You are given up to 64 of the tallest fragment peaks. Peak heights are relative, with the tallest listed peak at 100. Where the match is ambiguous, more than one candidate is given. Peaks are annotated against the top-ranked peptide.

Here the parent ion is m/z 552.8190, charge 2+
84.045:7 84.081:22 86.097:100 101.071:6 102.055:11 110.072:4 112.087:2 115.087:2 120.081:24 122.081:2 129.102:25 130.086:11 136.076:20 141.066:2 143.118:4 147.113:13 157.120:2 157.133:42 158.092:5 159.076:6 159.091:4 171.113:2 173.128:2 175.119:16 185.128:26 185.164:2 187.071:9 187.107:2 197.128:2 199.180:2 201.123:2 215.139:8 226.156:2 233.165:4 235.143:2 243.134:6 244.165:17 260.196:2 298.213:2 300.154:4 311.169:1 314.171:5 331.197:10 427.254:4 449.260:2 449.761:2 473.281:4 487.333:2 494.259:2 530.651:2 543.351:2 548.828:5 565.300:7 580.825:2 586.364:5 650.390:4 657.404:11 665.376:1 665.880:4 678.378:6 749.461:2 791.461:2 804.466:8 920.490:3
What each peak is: 84.045: immonium E-H2O | 84.081: immonium K-NH3 | 86.097: immonium L/I | 102.055: immonium E | 129.102: y1-H2O | 130.086: y1-NH3 | 136.076: immonium Y | 147.113: y1 | 157.133: a2 | 185.128: b2 | 215.139: internal LE-CO | 226.156: y2-H2O | 243.134: internal LE | 244.165: y2 | 298.213: internal LLA | 314.171: b3 | 331.197: y3 | 427.254: b4 | 494.259: y4 | 565.300: y5 | 678.378: y6 | 791.461: y7
First choice: ALELLAYSPK (prob. 99%)
Share of listed intensity explained: 67% | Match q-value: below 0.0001 | Precursor neutral mass: 1103.623 Da

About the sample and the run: The enzyme used for digestion was trypsin. Instrument: Q Exactive.